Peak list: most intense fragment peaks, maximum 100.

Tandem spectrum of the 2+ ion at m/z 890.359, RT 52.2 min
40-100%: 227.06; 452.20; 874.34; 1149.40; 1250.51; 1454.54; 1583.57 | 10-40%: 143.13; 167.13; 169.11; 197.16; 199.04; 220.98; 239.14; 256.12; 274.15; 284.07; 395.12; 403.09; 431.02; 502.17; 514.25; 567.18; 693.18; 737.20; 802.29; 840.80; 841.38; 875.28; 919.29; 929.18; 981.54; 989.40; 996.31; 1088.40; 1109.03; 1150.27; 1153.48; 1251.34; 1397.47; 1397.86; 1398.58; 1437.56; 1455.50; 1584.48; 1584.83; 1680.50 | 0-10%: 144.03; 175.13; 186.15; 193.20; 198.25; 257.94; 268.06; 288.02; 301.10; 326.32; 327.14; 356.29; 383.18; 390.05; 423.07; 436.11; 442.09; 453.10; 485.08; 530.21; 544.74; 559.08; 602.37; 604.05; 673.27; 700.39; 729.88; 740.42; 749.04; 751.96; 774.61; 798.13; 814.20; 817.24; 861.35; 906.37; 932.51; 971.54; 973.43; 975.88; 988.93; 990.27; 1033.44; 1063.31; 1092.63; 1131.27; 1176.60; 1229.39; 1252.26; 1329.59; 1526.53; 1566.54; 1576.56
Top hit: VPEGFTC[+57.0215]DC[+57.0215]FD[+57.0215]GYR
P(correct): 0.60
Observed mass: 1778.703 Da
Peak assignments: a2 = 169.11; y1 = 175.13; b2 = 197.16; b3 = 326.32; b4 = 383.18; y3 = 395.12; a5 = 502.17; b5 = 530.21; y4 = 567.18; y13++ = 840.80; y6 = 874.34; y6 isotope = 875.28; b8 = 906.37; y7 = 989.40; y7 isotope = 990.27; y8 = 1149.40; y8 isotope = 1150.27; y9 = 1250.51; y9 isotope = 1251.34; y10 = 1397.47; y11 = 1454.54; y11 isotope = 1455.50; y12-NH3 = 1566.54; y12 = 1583.57; y12 isotope = 1584.48; y13 = 1680.50

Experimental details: Digestion: trypsin. Ion dissociation was performed by HCD. Expect fragment mass errors of up to 0.5 m/z.